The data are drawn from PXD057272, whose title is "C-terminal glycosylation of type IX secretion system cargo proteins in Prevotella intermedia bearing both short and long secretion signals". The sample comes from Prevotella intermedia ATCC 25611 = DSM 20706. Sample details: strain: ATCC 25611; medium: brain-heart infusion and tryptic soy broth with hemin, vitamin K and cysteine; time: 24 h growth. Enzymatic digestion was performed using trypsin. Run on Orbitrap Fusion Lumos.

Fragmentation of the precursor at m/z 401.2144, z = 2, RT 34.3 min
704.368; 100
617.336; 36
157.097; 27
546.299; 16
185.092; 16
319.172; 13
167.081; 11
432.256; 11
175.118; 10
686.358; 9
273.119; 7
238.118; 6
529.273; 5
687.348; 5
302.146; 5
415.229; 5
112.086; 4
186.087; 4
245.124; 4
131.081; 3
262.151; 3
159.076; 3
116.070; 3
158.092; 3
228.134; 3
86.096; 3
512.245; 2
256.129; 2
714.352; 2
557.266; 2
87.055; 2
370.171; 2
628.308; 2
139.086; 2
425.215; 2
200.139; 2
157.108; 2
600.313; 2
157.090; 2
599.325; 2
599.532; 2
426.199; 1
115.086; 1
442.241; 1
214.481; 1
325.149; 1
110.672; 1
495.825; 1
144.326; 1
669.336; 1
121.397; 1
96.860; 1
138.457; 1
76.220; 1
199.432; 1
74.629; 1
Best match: PSANLGSR [99%]
Modifications: none
Calculated monoisotopic mass: 800.4141 Da
Precursor mass error: +0.2 ppm
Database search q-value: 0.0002
Observed mass: 800.414 Da
Cleavage: one end was not made by the enzyme
Marked peaks:
  175.118 y1
  262.151 y2
  319.172 y3
  432.256 y4
  546.299 y5
  617.336 y6
  704.368 y7
  185.092 b2
  256.129 b3
  370.171 b4
  157.108 y1-H2O
  158.092 y1-NH3
  245.124 y2-NH3
  302.146 y3-NH3
  415.229 y4-NH3
  529.273 y5-NH3
  599.325 y6-H2O
  600.313 y6-NH3
  686.358 y7-H2O
  687.348 y7-NH3
  167.081 b2-H2O
  238.118 b3-H2O
  157.097 a2
  228.134 a3
  131.081 SA-CO internal
  159.076 SA internal
  186.087 AN internal
  273.119 SAN internal
  86.096 L/I immonium
  87.055 N immonium
  112.086 R-NH3 immonium